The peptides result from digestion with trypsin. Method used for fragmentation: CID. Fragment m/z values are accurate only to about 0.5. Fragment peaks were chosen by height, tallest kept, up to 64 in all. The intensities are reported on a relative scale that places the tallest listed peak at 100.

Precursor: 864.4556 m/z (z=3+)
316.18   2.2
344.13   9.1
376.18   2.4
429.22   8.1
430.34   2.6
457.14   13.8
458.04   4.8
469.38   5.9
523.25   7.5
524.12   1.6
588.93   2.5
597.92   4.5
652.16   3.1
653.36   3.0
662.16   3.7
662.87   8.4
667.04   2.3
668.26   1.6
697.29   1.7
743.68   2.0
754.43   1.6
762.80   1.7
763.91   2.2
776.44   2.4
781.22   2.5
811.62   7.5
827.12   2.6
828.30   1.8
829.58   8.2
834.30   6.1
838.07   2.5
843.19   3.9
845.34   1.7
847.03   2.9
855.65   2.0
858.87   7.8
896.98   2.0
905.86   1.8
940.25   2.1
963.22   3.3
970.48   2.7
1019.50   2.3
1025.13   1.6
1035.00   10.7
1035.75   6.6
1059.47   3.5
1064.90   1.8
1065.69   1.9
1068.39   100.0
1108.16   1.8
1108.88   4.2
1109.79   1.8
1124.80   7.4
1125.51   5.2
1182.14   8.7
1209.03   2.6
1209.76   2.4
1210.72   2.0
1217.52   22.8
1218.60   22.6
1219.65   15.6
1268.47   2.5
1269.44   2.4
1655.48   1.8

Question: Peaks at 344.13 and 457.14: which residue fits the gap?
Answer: Observed 113.01, residue mass 113.08, matched to leucine or isoleucine (L/I).

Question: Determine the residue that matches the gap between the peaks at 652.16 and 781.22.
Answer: The difference is 129.06, which corresponds to glutamate (E), residue mass 129.04.

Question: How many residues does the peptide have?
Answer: 17 amino acid residues.

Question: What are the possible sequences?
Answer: [TMT6plex]-NIPIC[Carbamidomethyl]LQAEEQEREEFK[TMT6plex], very high

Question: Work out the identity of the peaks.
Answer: a1 = 316.18, b1 = 344.13, y1 = 376.18, a2 = 429.22, b2 = 457.14, b2 iso1 = 458.04, y5++ = 469.38, y2 = 523.25, y2 iso1 = 524.12, y7++ = 597.92, y3 = 652.16, y8++ = 662.16, y4 = 781.22, b6 = 940.25, y13++ = 963.22, b14++ = 970.48, y14++ = 1019.50, b15++ = 1035.00, b7 or y15++ = 1068.39, y16++ = 1124.80, b9 = 1268.47, b9 iso1 = 1269.44

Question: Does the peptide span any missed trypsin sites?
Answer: The missed-cleavage count is 1, with no cut after R13.

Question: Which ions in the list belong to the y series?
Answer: y1, y2, y3, y4, y5, y7, y8, y13, y14 and y16.